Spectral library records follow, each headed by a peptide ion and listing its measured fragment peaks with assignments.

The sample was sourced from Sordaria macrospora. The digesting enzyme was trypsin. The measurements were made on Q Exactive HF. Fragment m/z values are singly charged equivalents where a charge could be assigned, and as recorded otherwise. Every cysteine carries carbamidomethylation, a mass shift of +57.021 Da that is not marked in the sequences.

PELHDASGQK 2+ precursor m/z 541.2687
84.045|63 = imm(E-H2O)
84.082|197 = imm(K-NH3)
86.097|55 = imm(L/I)
101.072|68 = imm(Q)
101.108|14 = imm(K)
102.056|15 = imm(E)
110.072|188 = imm(H)
129.103|410 = y1-H2O
130.087|202 = y1-NH3
130.104|18
147.113|312 = y1
162.103|14
166.062|30
186.088|25 = int(GQ)
190.098|24
199.108|564 = a2
213.124|21
215.140|30
223.156|55 = int(LH-CO)
227.103|999 = b2
234.124|29
239.150|18
240.134|73
251.151|122 = int(LH)
253.094|87 = int(HD)
257.161|44 = y2-H2O
258.145|80 = y2-NH3
273.119|26 = int(SGQ)
275.172|41 = y2
297.157|33
306.121|22
315.166|22 = y3-NH3
324.131|39 = int(HDA)
332.193|84 = y3
340.187|200 = b3
348.153|22
362.183|24 = int(ELH-H2O)
366.178|70 = int(LHD)
380.192|29 = int(ELH)
393.152|21
402.198|17 = y4-NH3
408.188|68
410.701|24
411.159|32
419.225|148 = y4
419.709|17 = y8-NH3++
437.215|37 = int(LHDA)
449.252|82
454.221|20
468.193|27
472.251|15 = y5-H2O
473.239|18 = y5-NH3
477.252|81
485.210|23
490.263|258 = y5
495.215|18
523.265|39
523.757|29
524.250|29
532.263|35 = parent-H2O++
548.249|15
566.259|23
574.263|19 = b5-H2O
581.269|23
587.279|20 = y6-H2O
588.265|47 = y6-NH3
592.275|123 = b5
596.243|87
598.298|24
605.290|435 = y6
614.257|34
635.309|24
645.301|17 = b6-H2O
663.311|100 = b6
692.300|16
709.329|38
710.320|26
724.339|32 = y7-H2O
725.322|46 = y7-NH3
725.328|49
727.341|29
732.334|59 = b7-H2O
742.349|821 = y7
750.342|88 = b7
789.356|47 = b8-H2O
807.365|98 = b8
824.392|173
837.423|20 = y8-H2O
838.398|50
855.434|632 = y8
935.422|79 = b9
949.441|37
953.436|23
966.464|214 = y9-H2O
984.476|224 = y9
994.459|42
1011.464|16
1028.484|18
1064.508|80
1081.529|705 = parent
Confidence: very high

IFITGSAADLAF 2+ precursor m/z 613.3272
86.097|874 = imm(L/I)
88.040|12 = imm(D)
101.071|29
102.055|42
103.055|16
110.072|27
120.081|969 = imm(F)
129.103|47
130.087|17
136.076|198
147.113|34
157.134|42 = int(LA-CO)
159.078|18 = int(TG)
159.092|37
166.087|999 = y1
171.113|14
171.149|12
173.128|11
175.119|46
183.113|15
183.149|28
185.092|12
185.129|56 = int(LA)
187.072|38 = int(AD)
191.118|44
197.129|15 = int(IT-H2O)
198.088|12
199.109|36
199.144|27
201.123|47 = int(DL-CO)
211.145|26
212.103|14
215.139|71 = int(IT)
227.103|52
229.119|61 = int(DL)
233.129|13
233.165|358 = a2
237.124|320 = y2
246.157|14
249.123|14
254.150|27
258.109|66 = int(AAD)
261.160|456 = b2
299.136|29
300.155|80 = int(ADL)
329.224|14
344.192|15
345.144|17 = int(SAAD)
356.068|51
362.208|36 = int(FIT)
370.173|40
371.193|51 = int(AADL)
374.243|84 = b3
388.181|29
394.215|30
401.219|56
402.163|64
419.230|16 = int(FITG)
430.226|16
456.248|13
457.283|13 = b4-H2O
467.186|29
475.294|85 = b4
483.260|19
485.197|80
488.252|27
497.233|14
503.210|199
515.244|13
532.315|16 = b5
541.281|17
556.265|13
559.290|38
577.296|32
580.267|30
598.287|63
601.337|28 = b6-H2O
616.294|138
619.344|16 = b6
648.331|25
654.367|73
662.390|22 = a7
669.320|52
672.370|46 = b7-H2O
676.337|13 = y7-H2O
687.326|32
690.382|79 = b7
727.345|12
729.376|14
743.404|14 = b8-H2O
745.350|15
761.418|54 = b8
763.364|59
789.424|11
801.430|39
817.418|14
840.428|12
858.430|68 = b9-H2O
876.449|304 = b9
929.489|14
Confidence: very high

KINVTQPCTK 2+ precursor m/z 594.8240
84.045|21 = imm(Q-NH3)
84.082|523 = imm(K-NH3)
86.097|90 = imm(L/I)
91.058|52
101.072|26 = imm(Q)
101.108|80 = a1
110.072|55
115.087|36
129.067|12
129.103|999 = y1-H2O
130.087|47 = y1-NH3
136.076|15
147.113|89 = y1
149.045|12
167.057|26
169.097|14
173.130|14
175.120|56
183.150|22
185.129|13
185.166|16
186.124|54 = int(NV-CO)
197.165|150
198.124|30
209.104|16
212.140|17
214.118|52 = int(NV)
214.191|50 = a2
221.085|25
224.176|57 = b2-H2O
225.160|36 = b2-NH3
228.134|51 = int(IN)
230.095|16 = int(PC-CO)
230.118|29
230.150|31 = y2-H2O
239.095|59
241.093|22
242.186|75 = b2
248.161|99 = y2
258.091|77 = int(PC)
285.008|163
297.156|17
299.025|14
299.059|114
303.020|40
311.208|39
327.202|21 = int(INV)
338.220|24 = b3-H2O
339.203|72 = b3-NH3
355.068|507
356.231|28 = b3
359.138|56 = int(PCT)
373.082|19
374.080|41
408.191|44 = y3
410.279|24
419.995|29
425.216|15
427.303|72 = a4
438.273|21 = b4-NH3
443.226|20 = int(NVTQ)
455.299|56 = b4
487.239|41 = y4-H2O
504.854|14
505.245|795 = y4
521.263|26
538.442|22
547.408|20
549.604|15
554.960|27
564.825|22
565.745|12
585.828|30
586.316|84 = parent-NH3++
586.826|37
615.295|36 = y5-H2O
616.277|79 = y5-NH3
633.300|41 = y5
666.395|17 = b6-H2O
667.388|35
684.406|105 = b6
734.351|289 = y6
833.420|130 = y7
929.449|18 = y8-H2O
930.439|51 = y8-NH3
947.463|504 = y8
1042.533|15 = b9
1060.547|172 = y9
1071.525|22
1123.575|59
1188.644|960 = parent
Confidence: very high

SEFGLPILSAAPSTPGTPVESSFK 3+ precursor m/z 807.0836
167.082|99 = int(PS-H2O)
169.134|36
171.077|43
175.119|62
183.150|153 = int(LP-CO)
185.092|45 = int(PS)
189.087|113 = a2
199.181|80 = int(IL-CO)
201.124|37 = int(LS)
205.098|37 = int(FG)
211.145|150 = int(LP)
212.103|43
215.139|35
217.083|191 = b2
227.176|51 = int(IL)
228.135|44
238.119|70 = int(APS-H2O)
240.135|35 = int(AAP)
254.151|64
256.130|105 = int(APS)
268.130|193 = int(PST-H2O)
285.146|79
286.140|125 = int(PST)
298.175|45 = int(TPV)
310.161|81
313.151|74
318.148|44
324.229|137 = int(LPI)
326.169|60 = int(PVE)
343.199|49 = int(LSAA)
351.204|61
357.179|83 = int(APST)
364.150|50 = b3
369.172|40
381.209|35 = y3
383.176|72
393.250|85
403.162|115 = b4-H2O
411.261|101 = int(PILS)
421.173|127 = b4
432.210|43
440.254|46
448.222|62
464.291|68
468.245|110 = y4
476.213|81
482.301|78 = int(PILSA)
505.241|57
506.260|140 = a5
515.765|66 = y10-H2O++
516.250|127 = b5-H2O
523.252|51
524.771|118 = y10++
525.266|64
534.255|139 = b5
535.324|45
553.339|177 = int(PILSAA)
575.287|70 = y11++
581.286|49
597.289|116 = y5
626.298|70
631.310|36 = b6
647.318|49
686.321|41
696.357|53 = y6
700.360|46
730.368|36
744.399|52 = b7
745.371|38
758.346|44
769.370|42
793.411|673 = y7
796.479|40
851.431|36
876.447|112 = y8-H2O
884.403|47
894.463|89 = y8
897.527|36
927.481|68
928.455|74
951.481|182 = y9
998.496|89
1004.493|38
1030.522|108 = y10-H2O
1040.577|72
1048.533|999 = y10
1086.581|47 = b11
1091.508|40
1131.571|175 = y11-H2O
1147.534|51
1149.577|88 = y11
1184.559|101
1236.614|91 = y12
1280.591|41
1297.642|115
1315.648|144 = y13-H2O
1333.666|577 = y13
1404.706|57 = y14
1470.784|44
1549.818|40
Confidence: very high